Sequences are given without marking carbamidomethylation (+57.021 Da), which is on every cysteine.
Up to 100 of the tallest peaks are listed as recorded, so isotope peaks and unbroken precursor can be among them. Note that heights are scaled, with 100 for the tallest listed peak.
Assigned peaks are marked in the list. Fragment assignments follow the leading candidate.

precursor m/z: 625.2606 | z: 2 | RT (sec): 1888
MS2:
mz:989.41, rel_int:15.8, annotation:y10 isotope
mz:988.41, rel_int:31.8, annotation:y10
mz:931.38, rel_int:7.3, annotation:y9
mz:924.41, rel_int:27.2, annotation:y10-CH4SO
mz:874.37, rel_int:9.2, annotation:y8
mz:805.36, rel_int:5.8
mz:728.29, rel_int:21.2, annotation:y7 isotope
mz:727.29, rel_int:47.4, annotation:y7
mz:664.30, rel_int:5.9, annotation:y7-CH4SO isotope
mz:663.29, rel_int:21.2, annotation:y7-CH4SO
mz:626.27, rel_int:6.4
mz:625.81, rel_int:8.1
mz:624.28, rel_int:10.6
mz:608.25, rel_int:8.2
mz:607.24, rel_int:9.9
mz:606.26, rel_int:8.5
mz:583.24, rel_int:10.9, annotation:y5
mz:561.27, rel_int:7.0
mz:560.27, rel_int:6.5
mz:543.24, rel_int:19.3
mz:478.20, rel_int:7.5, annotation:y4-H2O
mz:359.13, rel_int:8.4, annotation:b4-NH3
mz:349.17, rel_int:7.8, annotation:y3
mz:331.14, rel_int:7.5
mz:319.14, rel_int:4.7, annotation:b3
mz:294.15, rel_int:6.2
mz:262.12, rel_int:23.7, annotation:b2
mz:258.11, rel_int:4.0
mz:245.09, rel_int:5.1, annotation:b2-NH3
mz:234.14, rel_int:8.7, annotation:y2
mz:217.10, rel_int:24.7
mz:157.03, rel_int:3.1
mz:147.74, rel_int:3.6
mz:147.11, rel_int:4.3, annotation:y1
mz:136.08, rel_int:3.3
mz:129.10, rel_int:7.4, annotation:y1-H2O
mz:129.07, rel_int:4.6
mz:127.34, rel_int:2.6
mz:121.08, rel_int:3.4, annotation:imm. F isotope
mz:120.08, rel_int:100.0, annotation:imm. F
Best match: FNGGFGSSM(+15.99)DSK
Chance of being right: 0.99
Lower-ranked matches: none in contention
Mods: oxidation on M9
Elemental formula: C52H76N14O20S
Share of listed intensity explained: 72%
Protein match: TAR DNA-binding protein 43 (TARDBP, Q13148)
Protein positions: 397-408
Taxon: Homo sapiens
Stretches of unproven order: F1-N2, G6-S7, S8-M9

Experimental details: Taxon: Homo sapiens. How were the ions fragmented? By HCD.